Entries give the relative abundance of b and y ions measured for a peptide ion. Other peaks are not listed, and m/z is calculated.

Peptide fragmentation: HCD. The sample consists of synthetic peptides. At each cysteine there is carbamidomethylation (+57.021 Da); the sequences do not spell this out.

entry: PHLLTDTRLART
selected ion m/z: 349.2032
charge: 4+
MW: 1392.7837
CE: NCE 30
# m/e	norm. int.	Ion
120.066	0.03	y1
235.119	1.00	b2
276.167	0.01	y2
281.671	0.01	b5 2+
308.698	0.39	y5 2+
347.204	0.04	y3
348.203	0.24	b3
359.222	0.83	y6 2+
416.735	0.46	y7 2+
460.288	0.09	y4
461.287	0.04	b4
467.259	0.34	y8 2+
467.759	0.13	b8 2+
523.801	0.02	y9 2+
524.301	0.01	b9 2+
//

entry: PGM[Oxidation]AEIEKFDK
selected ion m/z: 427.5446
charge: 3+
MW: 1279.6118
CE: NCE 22
# m/e	norm. int.	Ion
147.113	0.23	y1
155.081	0.08	b2
262.140	0.05	y2
269.155	0.08	y4 2+
302.117	0.10	b3
333.676	0.10	y5 2+
373.154	0.13	b4
390.219	0.36	y6 2+
409.208	0.21	y3
490.258	0.10	y8 2+
502.197	0.49	b5
510.247	0.05	b9 2+
537.303	0.21	y4
563.776	0.26	y9 2+
567.760	0.62	b10 2+
592.287	1.00	y10 2+
615.281	0.13	b6
666.346	0.28	y5
744.323	0.08	b7
779.430	0.13	y6
979.509	0.05	y8
//

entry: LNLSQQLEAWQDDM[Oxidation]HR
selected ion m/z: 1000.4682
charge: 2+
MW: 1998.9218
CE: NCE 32
# m/e	norm. int.	Ion
175.119	0.28	y1
228.134	1.00	b2
312.178	0.14	y2
341.218	0.31	b3
459.213	0.25	y3
574.240	0.18	y4
684.367	0.18	b6
689.267	0.22	y5
817.326	0.33	y6
1003.405	0.34	y7
1074.442	0.49	y8
1203.485	0.37	y9
1316.569	0.34	y10
1444.627	0.20	y11
//